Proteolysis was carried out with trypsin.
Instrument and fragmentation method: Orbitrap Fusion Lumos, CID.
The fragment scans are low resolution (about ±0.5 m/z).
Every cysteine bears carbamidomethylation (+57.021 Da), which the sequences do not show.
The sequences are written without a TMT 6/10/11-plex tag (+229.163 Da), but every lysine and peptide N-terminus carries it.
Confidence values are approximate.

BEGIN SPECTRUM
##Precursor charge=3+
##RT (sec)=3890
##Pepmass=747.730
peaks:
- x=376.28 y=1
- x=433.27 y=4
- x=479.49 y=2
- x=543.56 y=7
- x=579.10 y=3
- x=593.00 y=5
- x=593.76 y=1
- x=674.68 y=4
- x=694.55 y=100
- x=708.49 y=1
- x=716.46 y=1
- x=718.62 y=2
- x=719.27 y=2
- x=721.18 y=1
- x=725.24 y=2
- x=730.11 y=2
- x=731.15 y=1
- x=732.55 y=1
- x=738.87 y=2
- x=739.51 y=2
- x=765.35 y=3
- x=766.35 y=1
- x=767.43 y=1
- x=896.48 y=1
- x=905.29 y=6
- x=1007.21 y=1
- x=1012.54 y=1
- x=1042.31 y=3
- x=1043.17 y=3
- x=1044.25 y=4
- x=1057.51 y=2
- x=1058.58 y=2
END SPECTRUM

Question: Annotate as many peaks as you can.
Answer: 433.27 -> y2 +GK, 765.35 -> y5 +GCD, 1057.51 -> y7 +YE, 579.10 -> y8^2 +V, 543.56 -> b6^2, 593.00 -> b7^2 +V, 674.68 -> b8^2 +Y, 738.87 -> b9^2 +E, 905.29 -> b12^2 +GCD, 730.11 -> b9-18^2, 766.35 -> y5 M+1

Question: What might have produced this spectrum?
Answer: GKPSEQVYEGCDGK
P(correct): 99%

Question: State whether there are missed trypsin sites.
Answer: No.

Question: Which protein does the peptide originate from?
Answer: Sterile alpha motif domain-containing protein 7 (Samd7, Q8C8Y5), residues 278 to 291.